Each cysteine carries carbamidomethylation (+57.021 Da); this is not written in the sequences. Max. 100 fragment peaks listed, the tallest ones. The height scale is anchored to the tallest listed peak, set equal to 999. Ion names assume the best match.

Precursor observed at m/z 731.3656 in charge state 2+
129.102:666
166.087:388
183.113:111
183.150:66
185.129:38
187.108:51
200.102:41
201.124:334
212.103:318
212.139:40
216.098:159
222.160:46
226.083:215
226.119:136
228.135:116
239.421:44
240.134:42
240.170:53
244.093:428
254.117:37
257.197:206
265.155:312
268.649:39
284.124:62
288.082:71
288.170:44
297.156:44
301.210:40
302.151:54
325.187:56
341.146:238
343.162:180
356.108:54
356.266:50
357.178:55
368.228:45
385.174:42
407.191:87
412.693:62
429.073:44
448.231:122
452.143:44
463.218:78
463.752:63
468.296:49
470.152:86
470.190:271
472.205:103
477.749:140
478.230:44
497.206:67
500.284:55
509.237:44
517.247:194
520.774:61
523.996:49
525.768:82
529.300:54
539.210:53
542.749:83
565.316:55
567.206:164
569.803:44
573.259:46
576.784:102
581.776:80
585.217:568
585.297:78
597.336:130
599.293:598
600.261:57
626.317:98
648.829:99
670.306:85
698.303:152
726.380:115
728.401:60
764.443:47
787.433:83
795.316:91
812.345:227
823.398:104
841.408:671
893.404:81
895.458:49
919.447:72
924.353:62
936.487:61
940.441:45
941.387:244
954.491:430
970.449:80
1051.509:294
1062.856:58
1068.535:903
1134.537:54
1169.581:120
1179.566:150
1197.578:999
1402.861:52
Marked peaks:
y(1): 166.09
y(2): 265.16
b(2): 257.20
b(4): 468.30
b(5): 597.34
b(6): 726.38
b(7): 841.41
b(8): 954.49
b(8)²⁺: 477.75
b(9): 1068.54
b(10): 1197.58
b(10)²⁺: 599.29
b(11)²⁺: 648.83
b(2)-NH3: 240.17
b(7)-H2O: 823.40
b(7)-NH3²⁺: 412.69
b(8)-H2O: 936.49
b(9)-NH3: 1051.51
b(9)-H2O²⁺: 525.77
b(10)-H2O: 1179.57
a(10): 1169.58
int PN: 212.10
int NE-CO: 216.10
int NE-H2O: 226.08
int IN: 228.14
int NE: 244.09
int PNE: 341.15
int DIN: 343.16
int INE: 357.18
int PNEE: 470.19
int EDIN: 472.21
int PNEED: 585.22
int PNEEDI: 698.30
Sequences that fit:
1. KKPNEEDINEVF	secure, 99%
Modifications: none | Molecular formula: C64H100N16O23 | Matched intensity: 61% | Bonds covered: 9 of 11 | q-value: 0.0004

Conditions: The biological material was derived from Caenorhabditis elegans. Meiotic nuclei isolated from young adults; anti-HA immunoprecipitation of SYP-4::HA, SDS-PAGE, in-gel trypsin or chymotrypsin digestion; nanoLC C18 (HSS T3) coupled to Orbitrap Fusion Lumos, positive mode, data-dependent MS/MS; Mascot search with phospho (STY). The proteins underwent chymotrypsin digestion.